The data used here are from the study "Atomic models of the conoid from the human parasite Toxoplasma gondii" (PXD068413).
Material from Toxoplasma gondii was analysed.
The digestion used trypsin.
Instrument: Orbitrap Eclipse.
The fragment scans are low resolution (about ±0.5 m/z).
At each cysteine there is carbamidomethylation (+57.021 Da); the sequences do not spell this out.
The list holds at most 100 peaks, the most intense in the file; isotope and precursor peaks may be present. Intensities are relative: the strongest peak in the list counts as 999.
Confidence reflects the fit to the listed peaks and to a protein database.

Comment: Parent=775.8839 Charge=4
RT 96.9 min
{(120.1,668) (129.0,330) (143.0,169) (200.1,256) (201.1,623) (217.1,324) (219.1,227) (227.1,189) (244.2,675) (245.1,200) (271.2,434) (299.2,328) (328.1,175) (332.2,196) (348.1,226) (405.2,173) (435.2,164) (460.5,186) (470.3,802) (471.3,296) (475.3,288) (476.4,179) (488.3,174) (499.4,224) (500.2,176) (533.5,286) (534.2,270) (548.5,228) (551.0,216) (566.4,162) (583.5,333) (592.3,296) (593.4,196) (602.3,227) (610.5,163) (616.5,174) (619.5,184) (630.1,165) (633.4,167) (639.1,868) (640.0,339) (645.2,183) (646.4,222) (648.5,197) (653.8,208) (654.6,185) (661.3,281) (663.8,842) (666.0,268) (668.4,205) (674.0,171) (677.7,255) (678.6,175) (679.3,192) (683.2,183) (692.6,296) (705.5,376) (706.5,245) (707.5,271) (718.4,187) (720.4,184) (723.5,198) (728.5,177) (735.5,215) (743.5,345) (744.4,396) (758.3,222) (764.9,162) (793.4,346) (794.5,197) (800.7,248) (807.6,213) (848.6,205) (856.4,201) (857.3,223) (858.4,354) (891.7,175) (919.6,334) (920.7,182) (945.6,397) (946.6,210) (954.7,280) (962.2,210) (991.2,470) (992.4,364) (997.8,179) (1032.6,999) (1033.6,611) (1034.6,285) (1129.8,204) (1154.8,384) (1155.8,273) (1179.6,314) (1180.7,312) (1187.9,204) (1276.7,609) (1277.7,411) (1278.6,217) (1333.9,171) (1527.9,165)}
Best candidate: AAGVAEFFPDDPPRQLLPFSSDCLPEPK, probability 99%
Modifications: only the fixed ones | Molecular formula: C141H210N34O43S | Precursor mass error: +1.7 ppm | Share of listed intensity explained: 39% | Bonds covered: 17 of 27 | Taxon: Toxoplasma gondii | Neutral mass: 3099.506 Da
Peak labels: y9 = 1032.6 | y11++ = 639.1 | y4 = 470.3 | y2 = 244.2 | immonium F = 120.1 | y9 M+1 = 1033.6 | y11 = 1276.7 | y17++ = 991.2 | y11 M+1 = 1277.7 | y8 = 945.6 | y20++ = 1154.8 | y7 = 858.4 | b8 = 793.4 | y6 = 743.5 | y5 = 583.5 | b4 = 299.2 | y10 = 1179.6 | y4 M+1 = 471.3 | y17+++ = 661.3 | b3 = 200.1 | b6 = 499.4 | b7 = 646.4 | y8 M+1 = 946.6 | b16++ = 856.4 | b8 M+1 = 794.5 | b2 = 143.0 | y5-NH3 = 566.4